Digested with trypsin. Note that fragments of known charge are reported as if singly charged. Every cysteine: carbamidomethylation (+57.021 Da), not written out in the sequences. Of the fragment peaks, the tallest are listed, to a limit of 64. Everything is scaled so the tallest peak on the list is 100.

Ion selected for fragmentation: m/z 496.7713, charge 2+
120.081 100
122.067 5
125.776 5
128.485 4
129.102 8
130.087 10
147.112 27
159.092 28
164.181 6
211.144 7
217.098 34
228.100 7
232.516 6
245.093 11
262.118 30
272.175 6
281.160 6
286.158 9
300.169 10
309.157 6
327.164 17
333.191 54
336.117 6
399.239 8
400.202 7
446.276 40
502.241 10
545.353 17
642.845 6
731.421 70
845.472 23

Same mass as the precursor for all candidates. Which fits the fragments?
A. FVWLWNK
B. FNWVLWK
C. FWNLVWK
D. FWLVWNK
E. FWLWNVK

Chosen: B (FNWVLWK). Totals of matched b and y ions: 2 for A, 7 for B, 4 for C, 2 for D and 2 for E.

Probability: 99%
Ion assignments: 120.081 Imm-F; 129.102 y_1-H2O; 130.087 y_1-NH3; 147.112 y_1; 159.092 Imm-W; 245.093 b_2-NH3; 262.118 b_2; 272.175 int LW-CO; 300.169 int LW; 333.191 y_2; 399.239 int WVL; 446.276 y_3; 545.353 y_4; 731.421 y_5; 845.472 y_6